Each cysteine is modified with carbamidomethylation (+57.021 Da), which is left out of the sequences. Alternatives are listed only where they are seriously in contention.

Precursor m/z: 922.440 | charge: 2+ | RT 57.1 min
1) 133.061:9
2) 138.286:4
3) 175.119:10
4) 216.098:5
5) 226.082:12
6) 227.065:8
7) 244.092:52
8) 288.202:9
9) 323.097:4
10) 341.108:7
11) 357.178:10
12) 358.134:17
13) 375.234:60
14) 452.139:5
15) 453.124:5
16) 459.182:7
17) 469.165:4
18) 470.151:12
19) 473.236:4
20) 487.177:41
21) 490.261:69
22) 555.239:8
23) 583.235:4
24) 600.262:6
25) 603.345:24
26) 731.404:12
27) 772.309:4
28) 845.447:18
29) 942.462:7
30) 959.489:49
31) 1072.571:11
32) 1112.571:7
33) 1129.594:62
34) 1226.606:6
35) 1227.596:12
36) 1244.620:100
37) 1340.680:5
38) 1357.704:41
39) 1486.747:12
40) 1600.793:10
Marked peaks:
175.119,y1
216.098,a2
226.082,b2-18
227.065,b2-17
244.092,b2
288.202,y2
341.108,b3-17
357.178,internal NEI
358.134,b3
375.234,y3
459.182,a4
469.165,b4-18
470.151,b4-17
473.236,y4-17
487.177,b4
490.261,y4
583.235,b5-17
600.262,b5
603.345,y5
731.404,y6
772.309,b7
845.447,y7
942.462,y8-17
959.489,y8
1072.571,y9
1112.571,y10-17
1129.594,y10
1226.606,y11-18
1227.596,y11-17
1244.620,y11
1340.680,y12-17
1357.704,y12
1486.747,y13
1600.793,y14
Best match: DQNEIDGLNNQIN[Deamidated]SLR
Assignment confidence: 99%
Formula: C74H122N24O31
Theoretical neutral mass: 1842.8708 Da
Matched intensity: 95%
Backbone bonds with an ion: 14 of 15
Species: Segatella baroniae
Observed mass: 1842.865 Da
Order not shown by the fragments: D1-Q2

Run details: The sample was sourced from Segatella baroniae B14. Conditions of this sample: strain: B14; material: cells; medium: M2-B. Protease for the digest: trypsin. Which instrument and fragmentation? Q Exactive HF and HCD.